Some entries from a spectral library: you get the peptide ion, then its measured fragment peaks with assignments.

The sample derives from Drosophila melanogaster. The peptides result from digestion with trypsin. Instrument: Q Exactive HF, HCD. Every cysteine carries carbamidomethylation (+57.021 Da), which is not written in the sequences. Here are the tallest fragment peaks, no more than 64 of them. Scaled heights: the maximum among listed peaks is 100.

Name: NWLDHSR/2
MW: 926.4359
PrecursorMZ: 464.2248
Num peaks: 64
70.0659 42
72.0813 17
73.0474 16
84.0814 11
86.0971 100 imm(L/I)
87.0560 11 a1
88.0399 38 imm(D)
91.0579 8
98.0606 20
104.0532 21
110.0719 19 imm(H)
115.0869 8
116.0709 7
120.0811 65
129.1025 10
130.0652 42
130.0861 10
136.0759 16
142.0614 17
146.0631 21
147.1125 7
149.0446 7
159.0916 53 imm(W)
169.0760 17
174.0583 7
175.1190 35 y1
192.1134 40
195.1128 7
197.1281 8
199.1804 29
201.1237 40 internal-LD-CO
220.1080 10
227.1752 10
229.1188 19 internal-LD
235.1077 19
239.0817 6
252.0974 8
256.1079 19
262.1524 8 y2
273.1342 100 a2
283.1172 8 b2-H2O
284.1004 15 b2-NH3
301.1292 19 b2
302.7599 6
323.1726 19
342.0175 7
343.0157 10
349.1484 7
359.0277 21
360.0288 36
361.0262 62
366.1775 29 internal-LDH
381.2038 6 y3-H2O
398.6917 32 y6-NH3^2+
399.2101 99 y3
407.2039 8 y6^2+
412.1974 28
431.0867 28
498.2668 19
514.2358 67 y4
569.3032 32
610.2881 7
627.3205 91 y5
823.3872 7
Certainty: almost certain

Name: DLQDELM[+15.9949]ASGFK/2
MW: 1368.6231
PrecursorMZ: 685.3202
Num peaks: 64
101.0715 25 imm(Q)
102.0554 9 imm(E)
110.0722 15
120.0815 15 imm(F)
129.1025 16 y1-H2O
130.0863 10 y1-NH3
136.0758 21
141.1018 9
143.1178 4
147.1131 18 y1
156.0766 3
175.1194 11
183.1131 17
193.0968 10
197.1293 4
199.0714 5
199.1807 8
201.1235 100 a2
215.1392 8 internal-EL-CO
217.0819 4
218.7135 45
225.1241 3 internal-EL-H2O
226.0816 3
227.0662 4
227.1752 4
228.1358 3
229.1188 23 b2
242.1488 8 internal-LQ
243.1333 4 internal-EL
244.0922 12 internal-QD
253.1308 4
270.1095 4
294.1803 3 y2
312.1563 15
327.2015 3
330.1651 13
351.2028 11 y3
356.1080 3
357.1756 4 b3
358.2084 3
359.0285 8
387.2003 9
415.2565 3
438.2356 16 y4
472.2064 3 b4
509.2726 23 y5
530.2567 10
539.2811 5
562.2584 22 y10-H2O^2+
592.3041 11
656.3098 16 y6
705.3903 11 y7-CH4SO
769.3918 12 y7
814.4114 11
815.3859 4
834.4313 8 y8-CH4SO
898.4276 8 y8
927.4893 14
949.4658 29 y9-CH4SO
1013.4605 25 y9
1040.5688 5
1060.4889 10
1077.5289 4 y10-CH4SO
1124.4982 9 y10-NH3
Certainty: almost certain